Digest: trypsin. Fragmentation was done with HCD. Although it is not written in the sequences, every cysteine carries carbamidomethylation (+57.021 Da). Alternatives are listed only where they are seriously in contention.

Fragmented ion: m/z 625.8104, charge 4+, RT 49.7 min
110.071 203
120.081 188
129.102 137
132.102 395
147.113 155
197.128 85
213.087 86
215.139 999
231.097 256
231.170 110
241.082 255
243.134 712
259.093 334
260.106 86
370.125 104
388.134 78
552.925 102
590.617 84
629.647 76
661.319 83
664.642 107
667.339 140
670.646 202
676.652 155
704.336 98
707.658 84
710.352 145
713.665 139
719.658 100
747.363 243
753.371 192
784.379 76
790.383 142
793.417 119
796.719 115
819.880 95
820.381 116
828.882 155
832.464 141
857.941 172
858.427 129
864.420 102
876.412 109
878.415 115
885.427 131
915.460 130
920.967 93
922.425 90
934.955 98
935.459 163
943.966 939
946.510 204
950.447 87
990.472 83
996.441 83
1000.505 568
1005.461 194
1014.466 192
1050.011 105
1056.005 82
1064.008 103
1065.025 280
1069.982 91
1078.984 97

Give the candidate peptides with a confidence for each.
IEEELGDEARFAGHNFRNPSVL (prob. 99%)

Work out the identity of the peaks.
110.071 (H immonium) | 120.081 (F immonium) | 132.102 (y_1) | 215.139 (a_2) | 231.097 (int. EE-CO) | 231.170 (y_2) | 241.082 (int. EE-H2O) | 243.134 (b_2) | 259.093 (int. EE) | 370.125 (int. EEE-H2O) | 388.134 (int. EEE) | 629.647 (y_17^3) | 667.339 (y_18^3) | 710.352 (y_19^3) | 753.371 (y_20^3) | 790.383 (b_21^3) | 793.417 (y_14^2) | 832.464 (y_7) | 857.941 (y_15^2) | 915.460 (y_16^2) | 934.955 (y_17-H2O^2) | 935.459 (y_17-NH3^2) | 943.966 (y_17^2) | 946.510 (y_8) | 1000.505 (y_18^2) | 1065.025 (y_19^2)

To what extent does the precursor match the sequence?
Taking 625.8108 as the calculated m/z, the error equals -0.7 ppm.